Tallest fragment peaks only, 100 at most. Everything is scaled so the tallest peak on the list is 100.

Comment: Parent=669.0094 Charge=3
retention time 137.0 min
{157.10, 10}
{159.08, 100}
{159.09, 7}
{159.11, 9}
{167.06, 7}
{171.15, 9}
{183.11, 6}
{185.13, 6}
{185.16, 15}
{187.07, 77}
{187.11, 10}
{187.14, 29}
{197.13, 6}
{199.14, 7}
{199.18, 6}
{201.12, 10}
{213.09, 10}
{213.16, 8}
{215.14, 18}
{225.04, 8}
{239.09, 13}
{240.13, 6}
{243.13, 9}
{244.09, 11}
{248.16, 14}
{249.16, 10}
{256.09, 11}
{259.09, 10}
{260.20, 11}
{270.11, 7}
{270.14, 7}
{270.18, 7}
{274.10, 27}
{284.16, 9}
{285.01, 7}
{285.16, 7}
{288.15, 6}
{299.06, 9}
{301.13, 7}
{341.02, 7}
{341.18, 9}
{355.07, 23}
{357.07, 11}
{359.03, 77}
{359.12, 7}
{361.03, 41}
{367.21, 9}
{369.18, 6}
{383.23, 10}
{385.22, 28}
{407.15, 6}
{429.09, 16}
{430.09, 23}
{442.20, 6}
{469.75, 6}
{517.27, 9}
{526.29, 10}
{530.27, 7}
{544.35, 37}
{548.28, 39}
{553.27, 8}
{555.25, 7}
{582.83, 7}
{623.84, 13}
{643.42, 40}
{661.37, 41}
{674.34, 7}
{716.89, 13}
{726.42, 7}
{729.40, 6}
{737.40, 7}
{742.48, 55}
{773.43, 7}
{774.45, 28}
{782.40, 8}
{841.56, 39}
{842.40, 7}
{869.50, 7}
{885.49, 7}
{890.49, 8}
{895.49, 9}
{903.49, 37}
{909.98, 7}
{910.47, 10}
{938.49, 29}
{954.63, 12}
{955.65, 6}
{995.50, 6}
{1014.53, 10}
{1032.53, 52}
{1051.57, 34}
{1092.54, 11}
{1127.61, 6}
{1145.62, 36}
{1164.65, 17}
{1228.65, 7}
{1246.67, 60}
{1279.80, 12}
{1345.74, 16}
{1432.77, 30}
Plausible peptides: {"GEGDTLSVTLEEIIYHTK": "very strong"}
Formula: C88H141N21O32
Theoretical neutral mass: 2004.0052 Da
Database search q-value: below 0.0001
Precursor neutral mass: 2004.006 Da
Interpreted peaks:
- a2, 159.08
- int SV-CO, 159.11
- int LS-H2O, 183.11
- b2, 187.07
- int SV, 187.11
- int TL-CO, 187.14
- int TL-H2O, 197.13
- int LS, 201.12
- int TL, 215.14
- int LE, 243.13
- b3, 244.09
- y2, 248.16
- int GDT-H2O, 256.09
- int EE, 259.09
- int SVT-H2O, 270.14
- int GDT, 274.10
- int SVT, 288.15
- int YH, 301.13
- b4, 359.12
- y3-H2O, 367.21
- y3, 385.22
- y4-H2O, 530.27
- y4, 548.28
- y10++, 623.84
- y5, 661.37
- y12++, 716.89
- y13++, 773.43
- y6, 774.45
- y7-H2O, 885.49
- y7, 903.49
- y16++, 909.98
- y8-H2O, 1014.53
- y8, 1032.53
- y9-H2O, 1127.61
- y9, 1145.62
- y10-H2O, 1228.65
- y10, 1246.67
- y11, 1345.74
- y12, 1432.77
Probable second peptide in the scan: GVIAEKQPDILVVVGNILK/3 at m/z 669.07, with b2 157.10, y2 260.20, b3 270.18, y5 544.35, y6 643.42, y7 742.48, y9 954.63, b10 1051.57, b11 1164.65, y12 1279.80

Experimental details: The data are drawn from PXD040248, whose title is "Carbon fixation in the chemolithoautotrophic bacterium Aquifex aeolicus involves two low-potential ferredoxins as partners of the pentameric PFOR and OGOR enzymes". Sample from Aquifex aeolicus. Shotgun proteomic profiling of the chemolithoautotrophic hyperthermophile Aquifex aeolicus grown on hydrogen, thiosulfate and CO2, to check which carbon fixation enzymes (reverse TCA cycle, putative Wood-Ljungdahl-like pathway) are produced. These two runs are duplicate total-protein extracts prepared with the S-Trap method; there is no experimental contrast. Conditions of this sample: strain: VF5; material: cells; medium: SME mineral medium with H2/CO2 and thiosulfate; time: late exponential phase; extract: soluble fraction. The peptides result from digestion with trypsin. Acquisition details: instrument Q Exactive, fragmentation HCD.